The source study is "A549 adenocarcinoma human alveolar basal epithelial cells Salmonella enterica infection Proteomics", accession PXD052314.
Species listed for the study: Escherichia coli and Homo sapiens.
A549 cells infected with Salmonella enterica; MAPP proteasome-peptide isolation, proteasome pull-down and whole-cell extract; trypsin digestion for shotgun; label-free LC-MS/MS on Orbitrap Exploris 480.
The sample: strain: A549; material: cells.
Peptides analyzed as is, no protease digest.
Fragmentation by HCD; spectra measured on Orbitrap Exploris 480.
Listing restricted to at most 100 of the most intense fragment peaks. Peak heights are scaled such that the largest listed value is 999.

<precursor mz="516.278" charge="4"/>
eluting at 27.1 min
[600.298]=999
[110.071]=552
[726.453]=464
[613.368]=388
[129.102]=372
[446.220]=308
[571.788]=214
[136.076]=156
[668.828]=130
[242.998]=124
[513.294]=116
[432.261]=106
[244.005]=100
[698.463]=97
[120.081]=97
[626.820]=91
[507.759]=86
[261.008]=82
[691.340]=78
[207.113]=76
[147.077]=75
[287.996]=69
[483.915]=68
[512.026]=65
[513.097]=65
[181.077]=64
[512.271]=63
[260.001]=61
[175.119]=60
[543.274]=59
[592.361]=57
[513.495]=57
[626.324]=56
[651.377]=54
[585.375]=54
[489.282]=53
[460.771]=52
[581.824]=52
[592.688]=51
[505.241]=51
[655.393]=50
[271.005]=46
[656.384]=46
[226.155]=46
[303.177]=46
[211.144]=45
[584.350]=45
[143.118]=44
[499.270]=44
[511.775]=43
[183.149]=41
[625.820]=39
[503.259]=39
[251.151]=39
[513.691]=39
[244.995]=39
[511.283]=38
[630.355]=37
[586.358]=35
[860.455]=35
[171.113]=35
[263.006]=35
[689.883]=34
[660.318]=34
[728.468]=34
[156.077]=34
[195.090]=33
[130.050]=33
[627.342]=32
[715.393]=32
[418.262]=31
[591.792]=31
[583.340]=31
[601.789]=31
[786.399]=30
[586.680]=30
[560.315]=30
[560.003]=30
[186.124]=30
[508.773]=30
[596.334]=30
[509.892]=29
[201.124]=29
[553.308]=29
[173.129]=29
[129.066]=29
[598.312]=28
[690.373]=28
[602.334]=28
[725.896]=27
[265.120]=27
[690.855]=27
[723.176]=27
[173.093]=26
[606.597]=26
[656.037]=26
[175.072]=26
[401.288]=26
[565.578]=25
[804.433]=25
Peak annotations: 110.071 imm. H; 129.066 int. GA; 175.119 y1; 251.151 int. IH; 303.177 y3; 432.261 b7^2; 446.220 y15^3; 460.771 b8^2; 483.915 y16^3; 489.282 b9^2; 503.259 y5; 507.759 y11^2; 511.775 prec-18^4; 512.026 prec-17^4; 543.274 y12^2; 553.308 b11^2; 571.788 y13^2; 581.824 b12^2; 585.375 a5; 591.792 y14-17^2; 598.312 y19^3; 600.298 y14^2; 613.368 b5; 660.318 y15-17^2; 668.828 y15^2; 726.453 b6
Likeliest peptide: RLLTEIHGGAGGPSGRAEAGR
Chance of being right: 99%
Also possible: none in contention
Chemical formula: C85H144N32O28; Calculated mass: 2061.0828 Da; Bonds covered: 12 of 20; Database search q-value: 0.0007; Observed mass: 2061.083 Da; Order taken from the database: R1-L2, L3-E5, P13-R16, A17-E18, A19-G20